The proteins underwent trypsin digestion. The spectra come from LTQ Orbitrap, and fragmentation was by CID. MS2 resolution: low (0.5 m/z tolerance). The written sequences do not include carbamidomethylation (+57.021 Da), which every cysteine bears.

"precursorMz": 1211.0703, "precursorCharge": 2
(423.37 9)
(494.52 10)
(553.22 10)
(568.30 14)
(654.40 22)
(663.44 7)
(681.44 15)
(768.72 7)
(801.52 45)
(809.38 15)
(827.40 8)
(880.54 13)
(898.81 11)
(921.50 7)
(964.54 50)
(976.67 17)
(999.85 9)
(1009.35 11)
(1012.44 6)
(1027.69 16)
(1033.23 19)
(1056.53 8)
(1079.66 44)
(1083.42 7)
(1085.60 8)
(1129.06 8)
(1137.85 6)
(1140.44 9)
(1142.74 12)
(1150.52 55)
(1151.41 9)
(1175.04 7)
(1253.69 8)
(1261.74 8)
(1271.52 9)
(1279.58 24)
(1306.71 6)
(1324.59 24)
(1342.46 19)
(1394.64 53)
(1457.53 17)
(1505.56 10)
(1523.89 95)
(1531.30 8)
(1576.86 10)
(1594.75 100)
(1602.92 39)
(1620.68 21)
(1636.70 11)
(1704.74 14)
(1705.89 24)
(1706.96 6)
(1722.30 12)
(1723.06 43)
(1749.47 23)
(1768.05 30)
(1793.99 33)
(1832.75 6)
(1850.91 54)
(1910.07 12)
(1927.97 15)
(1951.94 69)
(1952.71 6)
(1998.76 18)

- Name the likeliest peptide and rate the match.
  AALTITGAQAEDEADYFCALYK
Confidence in the match: 99%

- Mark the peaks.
  y3 at 423.37, y4 at 494.52, y5 at 654.40, y6 at 801.52, y7 at 964.54, y8 at 1079.66, y9 at 1150.52, y10 at 1279.58, y11 at 1394.64, y12 at 1523.89, y13 at 1594.75, y14 at 1723.06, y15 at 1793.99, y16 at 1850.91, y17 at 1951.94, y17²⁺ at 976.67, y18²⁺ at 1033.23, y19²⁺ at 1083.42, y20²⁺ at 1140.44, b9 at 827.40, b10 at 898.81, b11 at 1027.69, b12 at 1142.74, b13 at 1271.52, b15 at 1457.53, b16 at 1620.68, b17 at 1768.05, b18 at 1927.97, b19 at 1998.76, y10-H2O at 1261.74, y12-H2O at 1505.56, y13-H2O at 1576.86, y14-H2O at 1704.74, y14-NH3 at 1705.89, y16-H2O at 1832.75, b6-H2O at 553.22, b8-H2O at 681.44, b9-H2O at 809.38, b10-H2O at 880.54, b13-H2O at 1253.69, b14-H2O at 1324.59, b16-H2O at 1602.92, b18-H2O at 1910.07, y9 isotope at 1151.41, y14-NH3 isotope at 1706.96

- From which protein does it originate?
  Ig-like domain-containing protein (A0A8D0YX64, Sus scrofa), residues 127 to 148; the same sequence is also encoded elsewhere (other genes: 6).

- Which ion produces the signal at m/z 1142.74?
  mz=1142.74; ion=b12; description=the first 12 residues (AALTITGAQAED), charge 1+

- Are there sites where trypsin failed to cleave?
  No missed sites.

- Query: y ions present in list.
  y3, y4, y5, y6, y7, y8, y9, y10, y11, y12, y13, y14, y15, y16, y17, y18, y19 and y20.